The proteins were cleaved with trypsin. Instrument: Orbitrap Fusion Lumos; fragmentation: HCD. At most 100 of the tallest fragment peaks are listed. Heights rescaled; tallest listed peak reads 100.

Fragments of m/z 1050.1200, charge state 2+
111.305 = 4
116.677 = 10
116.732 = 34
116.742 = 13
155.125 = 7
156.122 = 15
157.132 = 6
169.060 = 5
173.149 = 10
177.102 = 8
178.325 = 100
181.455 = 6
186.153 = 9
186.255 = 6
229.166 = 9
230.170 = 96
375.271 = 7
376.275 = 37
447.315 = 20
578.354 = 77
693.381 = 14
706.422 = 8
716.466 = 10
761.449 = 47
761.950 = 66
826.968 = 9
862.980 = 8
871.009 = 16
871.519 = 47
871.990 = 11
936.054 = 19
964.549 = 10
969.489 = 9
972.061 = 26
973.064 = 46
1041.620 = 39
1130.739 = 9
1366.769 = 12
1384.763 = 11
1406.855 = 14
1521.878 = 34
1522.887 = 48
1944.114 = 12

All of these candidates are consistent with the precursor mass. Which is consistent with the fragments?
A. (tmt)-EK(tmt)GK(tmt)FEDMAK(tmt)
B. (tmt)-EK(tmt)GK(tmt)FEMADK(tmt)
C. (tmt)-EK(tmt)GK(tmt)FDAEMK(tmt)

Chosen: A ((tmt)-EK(tmt)GK(tmt)FEDMAK(tmt)). b and y ions matched: 12 for A, 7 for B and 5 for C.

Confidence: near certain
Peaks accounted for: 230.170 is tag ion; 376.275 is y(1); 447.315 is y(2); 578.354 is y(3); 693.381 is y(4); 716.466 is b(2); 761.449 is b(7)++; 761.950 is b(7)++ 13C; 826.968 is b(8)++; 871.009 is y(9)++; 969.489 is y(6); 1041.620 is precursor-NH3++; 1130.739 is b(4); 1366.769 is y(8)-NH3; 1406.855 is b(6); 1521.878 is b(7); 1522.887 is b(7) 13C